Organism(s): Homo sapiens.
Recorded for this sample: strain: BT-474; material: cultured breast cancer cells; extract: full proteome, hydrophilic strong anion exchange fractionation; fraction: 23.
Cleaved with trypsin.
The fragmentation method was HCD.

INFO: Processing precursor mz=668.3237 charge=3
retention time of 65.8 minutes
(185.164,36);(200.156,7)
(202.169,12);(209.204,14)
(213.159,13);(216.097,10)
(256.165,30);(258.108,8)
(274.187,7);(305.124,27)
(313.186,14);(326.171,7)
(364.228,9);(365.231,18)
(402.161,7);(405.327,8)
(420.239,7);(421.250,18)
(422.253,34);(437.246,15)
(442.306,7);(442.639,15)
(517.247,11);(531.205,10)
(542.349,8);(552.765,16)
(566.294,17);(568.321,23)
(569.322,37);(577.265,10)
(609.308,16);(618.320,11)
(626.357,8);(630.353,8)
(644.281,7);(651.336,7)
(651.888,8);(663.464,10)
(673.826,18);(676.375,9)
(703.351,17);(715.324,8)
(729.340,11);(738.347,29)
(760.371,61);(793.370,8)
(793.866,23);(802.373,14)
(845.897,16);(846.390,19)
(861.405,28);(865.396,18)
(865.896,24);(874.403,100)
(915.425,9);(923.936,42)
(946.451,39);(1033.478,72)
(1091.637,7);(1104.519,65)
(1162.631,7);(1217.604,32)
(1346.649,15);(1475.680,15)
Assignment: (carb)-LVGSQEELASWGHEYVR
ID confidence: very strong
Competing matches: none close
Calculated monoisotopic mass: 2001.9545 Da | Precursor error: -2.6 ppm | Observed mass: 2001.949 Da
Explained peaks:
mz,ion
216.097,int(SQ)
256.165,b2
258.108,int(QE)
274.187,y2
313.186,b3
402.161,int(GSQE)
437.246,y3
517.247,y8++
552.765,y9++
566.294,y4
609.308,y10++
673.826,y11++
703.351,y5
729.340,y12-H2O++
738.347,y12++
760.371,y6
793.370,y13-H2O++
793.866,y13-NH3++
802.373,y13++
845.897,y14++
865.396,b15++
865.896,y15-NH3++
874.403,y15++
915.425,y16-NH3++
923.936,y16++
946.451,y7
1033.478,y8
1104.519,y9
1217.604,y10
1346.649,y11
1475.680,y12